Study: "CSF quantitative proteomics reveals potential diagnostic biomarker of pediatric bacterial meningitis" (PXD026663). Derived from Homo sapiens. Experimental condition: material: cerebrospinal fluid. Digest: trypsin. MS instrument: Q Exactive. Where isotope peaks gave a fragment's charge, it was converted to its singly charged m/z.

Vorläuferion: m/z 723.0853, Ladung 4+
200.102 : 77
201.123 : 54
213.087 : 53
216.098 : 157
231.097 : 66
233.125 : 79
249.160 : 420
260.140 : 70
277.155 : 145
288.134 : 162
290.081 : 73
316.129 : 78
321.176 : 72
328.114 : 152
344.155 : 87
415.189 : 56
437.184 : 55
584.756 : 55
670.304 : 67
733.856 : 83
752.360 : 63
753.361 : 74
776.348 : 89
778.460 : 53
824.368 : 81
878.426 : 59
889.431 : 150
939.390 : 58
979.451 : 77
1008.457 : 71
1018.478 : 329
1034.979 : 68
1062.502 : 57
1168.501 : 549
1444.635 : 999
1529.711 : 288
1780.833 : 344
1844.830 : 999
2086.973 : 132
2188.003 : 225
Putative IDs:
1. SGAQATWTELPW[Dioxidation]PHEKVDGALC[Carbamidomethyl]M[Oxidation]EK, probability 35%
What each peak is:
y7 824.368
y8 939.390
y13 1529.711
y15 1844.830
y16++ 979.451
y17 2086.973
y18 2188.003
b3 216.098
b4 344.155
b5 415.189
y15-CH4SO 1780.833
y17-H2O++ 1034.979